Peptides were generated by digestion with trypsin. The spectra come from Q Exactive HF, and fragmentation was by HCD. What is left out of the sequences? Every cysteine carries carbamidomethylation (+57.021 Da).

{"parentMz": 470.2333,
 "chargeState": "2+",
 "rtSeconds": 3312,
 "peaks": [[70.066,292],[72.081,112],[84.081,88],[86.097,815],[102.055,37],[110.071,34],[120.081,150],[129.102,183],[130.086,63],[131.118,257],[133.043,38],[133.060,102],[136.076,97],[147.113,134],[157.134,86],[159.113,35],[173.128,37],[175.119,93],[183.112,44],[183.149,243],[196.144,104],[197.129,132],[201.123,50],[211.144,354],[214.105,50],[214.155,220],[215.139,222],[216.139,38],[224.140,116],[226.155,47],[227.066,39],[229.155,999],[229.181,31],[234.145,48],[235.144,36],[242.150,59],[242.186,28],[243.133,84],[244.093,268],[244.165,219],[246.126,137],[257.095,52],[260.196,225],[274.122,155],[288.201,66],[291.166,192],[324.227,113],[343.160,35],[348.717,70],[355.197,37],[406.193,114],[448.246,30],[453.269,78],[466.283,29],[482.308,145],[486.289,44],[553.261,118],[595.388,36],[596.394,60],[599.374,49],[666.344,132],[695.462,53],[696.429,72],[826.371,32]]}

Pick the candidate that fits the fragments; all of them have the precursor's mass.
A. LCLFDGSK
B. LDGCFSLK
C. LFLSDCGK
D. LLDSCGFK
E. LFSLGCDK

Selected: A, LCLFDGSK.

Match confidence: very strong
Peaks accounted for: y1 (147.113); y2 (234.145); y3 (291.166); y4 (406.193); y5 (553.261); y6 (666.344); y7 (826.371); b2 (274.122); y1-H2O (129.102); y1-NH3 (130.086); a2 (246.126); Imm-K-NH3 (84.081); Imm-L/I (86.097); Imm-F (120.081); Imm-C(cam) (133.043)
Further peaks fit a co-eluting peptide: LEPLLEPK, 2+, precursor 469.78. Ions: b2 (243.133); y2 (244.165); b4 (453.269); y4 (486.289); y5 (599.374); y6 (696.429)